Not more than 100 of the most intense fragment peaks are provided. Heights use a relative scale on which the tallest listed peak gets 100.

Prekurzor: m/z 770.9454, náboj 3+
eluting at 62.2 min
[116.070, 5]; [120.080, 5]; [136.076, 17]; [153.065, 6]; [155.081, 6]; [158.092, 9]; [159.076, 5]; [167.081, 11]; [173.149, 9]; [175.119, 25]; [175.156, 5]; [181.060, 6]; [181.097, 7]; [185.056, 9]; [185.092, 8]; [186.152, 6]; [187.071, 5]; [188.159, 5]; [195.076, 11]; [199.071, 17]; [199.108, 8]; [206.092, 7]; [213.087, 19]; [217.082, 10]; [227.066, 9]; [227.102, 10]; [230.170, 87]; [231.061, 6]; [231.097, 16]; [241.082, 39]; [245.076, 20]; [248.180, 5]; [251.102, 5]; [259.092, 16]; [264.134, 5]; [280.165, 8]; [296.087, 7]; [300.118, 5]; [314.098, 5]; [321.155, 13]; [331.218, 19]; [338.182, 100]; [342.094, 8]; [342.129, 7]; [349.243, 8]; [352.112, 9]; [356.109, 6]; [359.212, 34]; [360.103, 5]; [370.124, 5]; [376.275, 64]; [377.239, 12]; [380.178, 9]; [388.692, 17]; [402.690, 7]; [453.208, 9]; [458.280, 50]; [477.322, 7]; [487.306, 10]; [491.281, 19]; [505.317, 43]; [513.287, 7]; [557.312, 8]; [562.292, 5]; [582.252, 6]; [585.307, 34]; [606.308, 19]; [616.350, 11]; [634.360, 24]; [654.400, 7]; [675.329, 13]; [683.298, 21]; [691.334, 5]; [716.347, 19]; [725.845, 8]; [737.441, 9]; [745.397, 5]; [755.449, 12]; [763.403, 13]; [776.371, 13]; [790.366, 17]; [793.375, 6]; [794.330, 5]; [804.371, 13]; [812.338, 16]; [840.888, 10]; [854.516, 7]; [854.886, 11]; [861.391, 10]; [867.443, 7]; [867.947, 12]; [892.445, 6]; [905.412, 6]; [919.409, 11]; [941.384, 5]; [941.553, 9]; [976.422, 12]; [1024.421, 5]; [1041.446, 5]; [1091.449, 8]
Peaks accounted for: 120.080 is imm F, 136.076 is imm Y, 158.092 is y1-NH3, 175.119 is y1, 230.170 is intact tag, 321.155 is y2-NH3, 338.182 is y2, 349.243 is a1, 377.239 is b1, 453.208 is y3, 491.281 is b2, 582.252 is y4, 606.308 is b3, 675.329 is b4-H3PO4, 683.298 is y5, 794.330 is y6-H2O, 804.371 is b5-H3PO4, 812.338 is y6, 861.391 is b6-H3PO4, 941.384 is y7, 976.422 is b7-H3PO4, 1024.421 is y8-H3PO4, 1091.449 is b8-H3PO4
Call: [TMT6plex]-FNDS[Phospho]EGDDT[Phospho]EETEDYR - secure
Matched intensity: 33% | Bond coverage: 10 of 15 | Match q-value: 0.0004 | Protein match: Bcl-2-associated transcription factor 1 (BCLAF1, Q9NYF8) | Taxon: Homo sapiens | Stretches of unproven order: S4-T9

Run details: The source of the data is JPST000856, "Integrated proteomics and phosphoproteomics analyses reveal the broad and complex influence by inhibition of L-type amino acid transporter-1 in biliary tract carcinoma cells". The sample was prepared from Homo sapiens. Recorded for this sample: strain: KKU-055; material: biliary tract cancer cells; extract: IMAC phosphopeptide enrichment. Peptides were generated by digestion with trypsin. Analysis was carried out on Q Exactive.